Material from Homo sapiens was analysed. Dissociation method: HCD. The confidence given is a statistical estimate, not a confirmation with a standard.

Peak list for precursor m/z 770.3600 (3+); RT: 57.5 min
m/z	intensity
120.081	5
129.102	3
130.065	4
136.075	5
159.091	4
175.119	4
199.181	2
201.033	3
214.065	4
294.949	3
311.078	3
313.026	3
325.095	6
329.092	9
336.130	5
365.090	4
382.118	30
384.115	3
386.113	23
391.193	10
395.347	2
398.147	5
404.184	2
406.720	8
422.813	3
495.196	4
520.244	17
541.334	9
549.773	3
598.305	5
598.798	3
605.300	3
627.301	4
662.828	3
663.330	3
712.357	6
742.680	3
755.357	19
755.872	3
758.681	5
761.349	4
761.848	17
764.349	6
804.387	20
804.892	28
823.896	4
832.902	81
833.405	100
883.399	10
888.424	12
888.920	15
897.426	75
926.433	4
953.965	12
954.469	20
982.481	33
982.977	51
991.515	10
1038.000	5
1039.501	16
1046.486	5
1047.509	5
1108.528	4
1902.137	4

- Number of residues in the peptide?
  Number of residues: 20.

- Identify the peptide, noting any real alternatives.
  1. C(cam)GQGLEGPWERPPPLDESER (0.99)

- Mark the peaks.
  159.091: Imm-W; 175.119: y1; 329.092: b3-NH3; 386.113: b4-NH3; 391.193: y3; 598.305: y10++; 662.828: y11++; 663.330: y11++ M+1; 755.872: y12++; 764.349: prec-H2O+++; 804.387: y13++; 804.892: y13++ M+1; 823.896: y14-H2O++; 832.902: y14++; 833.405: y14++ M+1; 888.424: y15-H2O++; 888.920: y15-NH3++; 897.426: y15++; 953.965: y16++; 954.469: y16++ M+1; 982.481: y17++; 982.977: y17++ M+1; 1038.000: y18-NH3++; 1039.501: y9

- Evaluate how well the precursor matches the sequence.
  The m/z calculates to 770.3587, so the error is +1.7 ppm.

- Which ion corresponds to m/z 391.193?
  m/z 391.193, ion y3, the last 3 residues (SER), charge 1+.

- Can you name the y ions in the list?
  y1, y3, y9, y10, y11, y12, y13, y14, y15, y16 and y17.